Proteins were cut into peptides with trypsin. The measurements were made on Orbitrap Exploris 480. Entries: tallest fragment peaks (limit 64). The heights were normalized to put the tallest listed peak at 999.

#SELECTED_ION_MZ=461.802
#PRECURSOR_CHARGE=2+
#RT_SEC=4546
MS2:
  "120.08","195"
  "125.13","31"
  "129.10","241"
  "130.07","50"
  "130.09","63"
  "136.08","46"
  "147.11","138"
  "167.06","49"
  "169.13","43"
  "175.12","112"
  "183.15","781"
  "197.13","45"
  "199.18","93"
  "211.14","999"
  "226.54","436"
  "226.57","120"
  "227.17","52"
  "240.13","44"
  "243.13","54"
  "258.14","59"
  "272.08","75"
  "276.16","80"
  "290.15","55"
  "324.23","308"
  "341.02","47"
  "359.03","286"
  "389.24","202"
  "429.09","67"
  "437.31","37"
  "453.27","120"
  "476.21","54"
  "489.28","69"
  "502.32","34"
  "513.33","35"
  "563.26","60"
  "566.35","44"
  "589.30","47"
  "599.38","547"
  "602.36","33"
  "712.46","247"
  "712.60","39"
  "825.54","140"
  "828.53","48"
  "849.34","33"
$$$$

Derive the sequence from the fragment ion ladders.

Precursor (2+) at m/z 461.802: neutral mass 921.589 Da.

y ladder, starting at 19.018 for water plus a proton, read from the C-terminus:
y1 147.11: +128.09 = K
y2 276.16: +129.05 = E
y3 389.24: +113.08 = L/I
y4 502.32: +113.08 = L/I
y5 599.38: +97.06 = P
y6 712.46: +113.08 = L/I
y7 825.54: +113.08 = L/I
Last y ion to MH+: 97.06 = P

b series (read from the N-terminus; start 1.007, a proton):
b2 211.14: +210.13 = a gap that may be L/I + P (this step gives no order)
b3 324.23: +113.09 = L/I

With a calculated mass of 921.590 Da, PLIPILEK is the matched peptide. The ladders do not distinguish L from I.

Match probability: 99%
Annotated peaks:
- y(1)+, 147.11
- y(2)+, 276.16
- y(3)+, 389.24
- y(4)+, 502.32
- y(5)+, 599.38
- y(6)+, 712.46
- y(7)+, 825.54
- b(2)+, 211.14
- b(3)+, 324.23
- y(1)-H2O+, 129.10
- y(1)-NH3+, 130.09
- y(2)-H2O+, 258.14
- a(2)+, 183.15
- internal-LI-CO, 199.18
- internal-LI, 227.17
- internal-LE, 243.13
- internal-PILE, 453.27